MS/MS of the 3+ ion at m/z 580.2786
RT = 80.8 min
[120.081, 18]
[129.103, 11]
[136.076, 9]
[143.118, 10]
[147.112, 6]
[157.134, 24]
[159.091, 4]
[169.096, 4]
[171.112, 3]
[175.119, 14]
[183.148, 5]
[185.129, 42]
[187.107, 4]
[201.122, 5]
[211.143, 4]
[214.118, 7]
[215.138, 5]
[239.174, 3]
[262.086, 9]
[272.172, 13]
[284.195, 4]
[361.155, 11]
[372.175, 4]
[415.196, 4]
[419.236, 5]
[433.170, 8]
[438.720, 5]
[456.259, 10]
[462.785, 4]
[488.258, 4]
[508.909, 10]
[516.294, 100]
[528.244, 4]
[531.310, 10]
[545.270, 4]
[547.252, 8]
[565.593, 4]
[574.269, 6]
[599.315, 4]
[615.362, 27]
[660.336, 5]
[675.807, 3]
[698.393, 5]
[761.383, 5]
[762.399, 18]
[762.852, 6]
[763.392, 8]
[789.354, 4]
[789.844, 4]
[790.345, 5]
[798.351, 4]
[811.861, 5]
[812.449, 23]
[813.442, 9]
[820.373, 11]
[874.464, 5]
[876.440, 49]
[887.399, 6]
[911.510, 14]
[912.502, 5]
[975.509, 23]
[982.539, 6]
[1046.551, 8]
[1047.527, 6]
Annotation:
- y1+, 175.119
- y5+, 660.336
- y6+, 761.383
- y7+, 874.464
- y13++, 762.852
- y14++, 820.373
- y14-NH3++, 811.861
- a2+, 187.107
- precursor-H2O+++, 574.269
- imm W, 159.091
Best candidate: VDNIQAGELTEGIWR and a potassium ion in place of a proton (+37.956 Da), position not fixed by the fragments
P(correct): 40%
Neutral mass: 1737.814 Da

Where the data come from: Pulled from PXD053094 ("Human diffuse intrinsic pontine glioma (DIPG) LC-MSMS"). This sample is of Homo sapiens origin. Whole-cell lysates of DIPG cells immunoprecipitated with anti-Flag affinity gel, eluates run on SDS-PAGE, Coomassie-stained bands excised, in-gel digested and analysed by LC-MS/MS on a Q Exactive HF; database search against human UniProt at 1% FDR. Digestion enzyme: trypsin. The instrument was Q Exactive HF, and the fragmentation method was HCD.